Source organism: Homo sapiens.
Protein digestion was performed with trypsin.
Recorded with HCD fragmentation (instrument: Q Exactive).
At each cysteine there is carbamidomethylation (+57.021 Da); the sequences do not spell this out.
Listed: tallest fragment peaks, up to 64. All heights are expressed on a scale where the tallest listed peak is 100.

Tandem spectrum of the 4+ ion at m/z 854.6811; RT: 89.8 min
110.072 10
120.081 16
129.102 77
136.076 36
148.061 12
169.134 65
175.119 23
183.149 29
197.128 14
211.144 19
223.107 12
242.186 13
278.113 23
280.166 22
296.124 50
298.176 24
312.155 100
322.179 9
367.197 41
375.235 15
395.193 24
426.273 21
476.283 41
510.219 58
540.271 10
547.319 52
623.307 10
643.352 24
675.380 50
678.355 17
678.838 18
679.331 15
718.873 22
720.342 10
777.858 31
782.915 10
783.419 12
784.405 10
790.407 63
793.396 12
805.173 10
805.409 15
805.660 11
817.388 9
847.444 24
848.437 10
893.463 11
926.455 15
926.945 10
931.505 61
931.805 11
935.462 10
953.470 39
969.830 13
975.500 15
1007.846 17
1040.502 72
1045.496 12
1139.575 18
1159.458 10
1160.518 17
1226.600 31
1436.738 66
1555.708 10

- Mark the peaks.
  175.119 (y1 +R), 375.235 (y3 +SL), 476.283 (y4 +T), 547.319 (y5 +A), 675.380 (y6 +Q), 790.407 (y7 +D), 953.470 (y8 +Y), 1040.502 (y9 +S), 1139.575 (y10 +V), 1226.600 (y11 +S), 1436.738 (y13 +PL), 718.873 (y13²⁺), 782.915 (y14²⁺ +K), 931.505 (y17²⁺ +PSL), 893.463 (y24³⁺), 931.805 (y25³⁺ +D), 1007.846 (y27³⁺ +DI), 296.124 (b3 +(pyro)-QSP), 395.193 (b4 +V), 510.219 (b5 +D), 623.307 (b6 +I), 720.342 (b13²⁺), 777.858 (b14²⁺ +D), 935.462 (y8-H2O), 278.113 (b3-H2O), 367.197 (a4), 169.134 (internal-PV-CO), 183.149 (internal-PL-CO), 197.128 (internal-PV), 211.144 (internal-PL), 242.186 (internal-LK), 280.166 (internal-PSL-H2O), 298.176 (internal-PSL), 312.155 (internal-PVD), 426.273 (internal-PSLK), 540.271 (internal-PVDID), 110.072 (imm H), 136.076 (imm Y), 783.419 (y14²⁺ iso1)

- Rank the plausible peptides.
  (pyro)-QSPVDIDTHTAKYDPSLKPLSVSYDQATSLR
Reliability: 0.99

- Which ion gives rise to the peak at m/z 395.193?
  The peak at m/z 395.193 belongs to b4, i.e. the first 4 residues (QSPV), charge 1+.

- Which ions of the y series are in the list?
  y1, y3, y4, y5, y6, y7, y8, y9, y10, y11, y13, y14, y17, y24, y25 and y27.

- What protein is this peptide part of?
  Carbonic anhydrase 2 (CA2, P00918), residues 28 to 58.

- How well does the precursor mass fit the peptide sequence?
  The error is +0.3 ppm, given a calculated m/z of 854.6809.